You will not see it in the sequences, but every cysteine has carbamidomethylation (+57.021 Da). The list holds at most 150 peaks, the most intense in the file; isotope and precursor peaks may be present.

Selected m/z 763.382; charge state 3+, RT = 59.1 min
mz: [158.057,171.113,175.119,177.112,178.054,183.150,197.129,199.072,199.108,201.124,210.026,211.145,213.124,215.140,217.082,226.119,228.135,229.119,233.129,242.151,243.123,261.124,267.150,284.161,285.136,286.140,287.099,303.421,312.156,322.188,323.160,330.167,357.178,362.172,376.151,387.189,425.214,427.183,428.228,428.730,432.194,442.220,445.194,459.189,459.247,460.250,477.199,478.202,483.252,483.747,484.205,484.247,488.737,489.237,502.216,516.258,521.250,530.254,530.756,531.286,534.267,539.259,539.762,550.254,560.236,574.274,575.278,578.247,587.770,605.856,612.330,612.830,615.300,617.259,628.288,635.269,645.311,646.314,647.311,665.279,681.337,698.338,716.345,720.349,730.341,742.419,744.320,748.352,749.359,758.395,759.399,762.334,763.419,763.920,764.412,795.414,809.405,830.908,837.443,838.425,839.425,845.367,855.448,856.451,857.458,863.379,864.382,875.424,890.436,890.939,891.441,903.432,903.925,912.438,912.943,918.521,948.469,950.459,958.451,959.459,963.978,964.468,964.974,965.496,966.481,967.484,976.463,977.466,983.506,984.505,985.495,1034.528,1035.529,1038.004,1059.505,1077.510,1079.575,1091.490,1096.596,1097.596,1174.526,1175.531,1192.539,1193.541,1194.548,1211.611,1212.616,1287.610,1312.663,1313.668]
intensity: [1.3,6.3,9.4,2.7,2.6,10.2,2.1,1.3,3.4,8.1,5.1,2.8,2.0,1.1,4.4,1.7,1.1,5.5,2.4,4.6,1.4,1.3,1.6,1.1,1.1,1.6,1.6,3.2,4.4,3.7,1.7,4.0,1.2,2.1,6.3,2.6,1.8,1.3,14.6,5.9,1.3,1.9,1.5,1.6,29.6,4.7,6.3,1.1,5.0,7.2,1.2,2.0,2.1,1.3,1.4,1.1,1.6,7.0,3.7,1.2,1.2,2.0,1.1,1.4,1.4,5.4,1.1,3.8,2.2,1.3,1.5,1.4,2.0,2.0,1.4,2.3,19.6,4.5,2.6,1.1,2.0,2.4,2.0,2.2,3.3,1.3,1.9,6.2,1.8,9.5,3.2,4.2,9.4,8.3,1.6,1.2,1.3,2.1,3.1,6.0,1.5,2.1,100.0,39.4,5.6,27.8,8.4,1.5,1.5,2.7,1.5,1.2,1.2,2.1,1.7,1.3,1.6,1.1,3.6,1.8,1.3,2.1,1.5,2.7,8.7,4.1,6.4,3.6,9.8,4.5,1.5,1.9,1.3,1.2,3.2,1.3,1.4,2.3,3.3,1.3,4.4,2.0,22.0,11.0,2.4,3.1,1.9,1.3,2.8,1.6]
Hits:
1) TPYDTGLDLTDLQPIADHFR (0.95)
Elemental formula: C102H154N26O34
Share of listed intensity explained: 81%
Bonds covered: 18 of 19
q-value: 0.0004
From protein: Pyruvate carboxylase, subunit B (pycB, A0A0S4KV09)
Neutral mass: 2287.124 Da
Order not fixed by the main ion series: T1-P2
Matched peaks:
171.113	a2
175.119	y1
183.150	internal-PI-CO
197.129	internal-LT-H2O
199.072	internal-DT-H2O
199.108	b2
201.124	internal-LD-CO
211.145	internal-PI
215.140	internal-LT
217.082	internal-DT
226.119	internal-QP
229.119	internal-LD
233.129	internal-PY-CO
242.151	internal-LQ
261.124	internal-PY
285.136	internal-HF
286.140	internal-GLD
312.156	internal-DLT-H2O
322.188	y2
323.160	y5++
330.167	internal-DLT
357.178	internal-DLQ
362.172	b3
376.151	internal-PYD
387.189	internal-DTGL
428.228	y7++
428.730	y7++ 13C
442.220	y3-NH3
445.194	internal-DLTD
459.189	b4-H2O
459.247	y3
460.250	y3 13C
477.199	b4
478.202	b4 13C
483.252	y8-H2O++
483.747	y8-NH3++
484.247	y8-NH3++ 13C
534.267	internal-PIADH
550.254	a5
560.236	b5-H2O
574.274	y4
575.278	y4 13C
578.247	b5
617.259	b6-H2O
628.288	y5-NH3
635.269	b6
645.311	y5
646.314	y5 13C
681.337	internal-PIADHF
730.341	b7-H2O
748.352	b7
749.359	b7 13C
758.395	y6
759.399	y6 13C
837.443	y7-H2O
838.425	y7-NH3
839.425	y7-NH3 13C
845.367	b8-H2O
855.448	y7
856.451	y7 13C
857.458	y7 13C2
863.379	b8
864.382	b8 13C
948.469	a9
958.451	b9-H2O
959.459	b9-H2O 13C
963.978	y17++
965.496	y8-H2O
966.481	y8-NH3
967.484	y8-NH3 13C
976.463	b9
977.466	b9 13C
983.506	y8
984.505	y8 13C
1059.505	b10-H2O
1077.510	b10
1079.575	y9-NH3
1096.596	y9
1097.596	y9 13C
1174.526	b11-H2O
1175.531	b11-H2O 13C
1192.539	b11
1193.541	b11 13C
1194.548	b11 13C2
1211.611	y10
1212.616	y10 13C
1287.610	b12-H2O
1312.663	y11
1313.668	y11 13C

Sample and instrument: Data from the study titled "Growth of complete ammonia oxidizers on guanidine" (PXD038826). This one is from Candidatus Nitrospira inopinata. The proteins had been digested by trypsin. Data were collected with HCD fragmentation on Q Exactive HF.